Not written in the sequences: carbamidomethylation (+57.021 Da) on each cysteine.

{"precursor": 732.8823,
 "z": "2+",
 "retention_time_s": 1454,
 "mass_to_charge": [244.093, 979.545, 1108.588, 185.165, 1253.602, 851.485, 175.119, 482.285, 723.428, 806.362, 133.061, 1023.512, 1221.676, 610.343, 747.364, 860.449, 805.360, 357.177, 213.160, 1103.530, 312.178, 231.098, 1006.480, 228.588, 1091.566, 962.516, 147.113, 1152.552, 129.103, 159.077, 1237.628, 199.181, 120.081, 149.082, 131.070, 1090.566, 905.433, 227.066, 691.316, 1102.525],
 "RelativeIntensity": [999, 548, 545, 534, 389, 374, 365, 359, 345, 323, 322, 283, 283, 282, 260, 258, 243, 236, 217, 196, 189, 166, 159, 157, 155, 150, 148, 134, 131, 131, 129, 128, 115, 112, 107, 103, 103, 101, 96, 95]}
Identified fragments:
* 175.119 = y1 +R
* 312.178 = y2 +H
* 482.285 = y4 +GL
* 610.343 = y5 +Q
* 723.428 = y6 +L
* 851.485 = y7 +Q
* 979.545 = y8 +Q
* 1108.588 = y9 +E
* 1221.676 = y10 +L
* 244.093 = b2 +DQ
* 357.177 = b3 +L
* 962.516 = y8-NH3
* 1091.566 = y9-NH3
* 227.066 = b2-NH3
Leading candidate: DQLEQQLQGLHR (confidence 99%)
Calculated monoisotopic mass: 1463.7481 Da
Source protein: Centrosome-associated protein CEP250 (CEP250, Q9BV73)
Position in protein: 1753-1764
Measured neutral mass: 1463.750 Da
Order not shown by the fragments: D1-Q2, G9-L10

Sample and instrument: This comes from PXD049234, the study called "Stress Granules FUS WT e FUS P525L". Sample source (organism): Homo sapiens. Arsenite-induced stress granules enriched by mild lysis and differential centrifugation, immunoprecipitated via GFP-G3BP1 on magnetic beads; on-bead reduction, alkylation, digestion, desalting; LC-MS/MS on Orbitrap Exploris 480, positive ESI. Conditions of this sample: material: stress granule immunoprecipitate; genotype: FUS wild type; treatment: anti-GFP pull-down (GFP-G3BP1); stress: sodium arsenite 0.5 mM. Proteins were digested with trypsin. The instrument was Orbitrap Exploris 480, and the fragmentation method was HCD.